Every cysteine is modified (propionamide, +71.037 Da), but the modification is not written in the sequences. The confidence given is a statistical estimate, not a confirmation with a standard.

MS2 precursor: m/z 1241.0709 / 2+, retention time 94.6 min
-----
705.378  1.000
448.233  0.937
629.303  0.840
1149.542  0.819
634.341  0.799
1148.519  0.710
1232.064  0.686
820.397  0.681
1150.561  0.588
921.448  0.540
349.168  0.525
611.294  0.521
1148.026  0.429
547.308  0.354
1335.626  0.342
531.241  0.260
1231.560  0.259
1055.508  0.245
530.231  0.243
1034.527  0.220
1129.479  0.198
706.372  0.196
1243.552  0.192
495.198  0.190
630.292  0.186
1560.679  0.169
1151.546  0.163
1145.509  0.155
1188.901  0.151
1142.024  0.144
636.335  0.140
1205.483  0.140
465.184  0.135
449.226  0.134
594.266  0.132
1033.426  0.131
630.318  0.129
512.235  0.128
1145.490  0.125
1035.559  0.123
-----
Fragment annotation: y2 +CR at 349.168, y3 +V at 448.233, y4 +V at 547.308, y5 +S at 634.341, y6 +A at 705.378, y7 +D at 820.397, y8 +T at 921.448, y9 +L at 1034.527, y10 +D at 1149.542, y11 +W at 1335.626, y19²⁺ at 1148.026, b5 at 530.231, b6 +V at 629.303, b10 at 1145.509, b5-H2O at 512.235, b6-H2O at 611.294, precursor-H2O²⁺ at 1231.560, precursor-NH3²⁺ at 1232.064, y19²⁺ 13C at 1148.519
Peptide call: GQWGTVCDNLWDLTDASVVCR picked at isotope +1
Match confidence: 0.80
Lower-ranked matches: GQWGTVCDN[Deamidated]LWDLTDASVVCR 0.10
Protein: Galectin-3-binding protein (LGALS3BP, Q08380)

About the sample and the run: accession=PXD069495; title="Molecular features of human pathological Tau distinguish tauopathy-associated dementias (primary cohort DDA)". This one is from Homo sapiens. Recorded for this sample: material: cerebral cortex; clinical group: chronic traumatic encephalopathy; extract: sarkosyl-insoluble fraction. Protease: trypsin. The instrument was timsTOF Pro.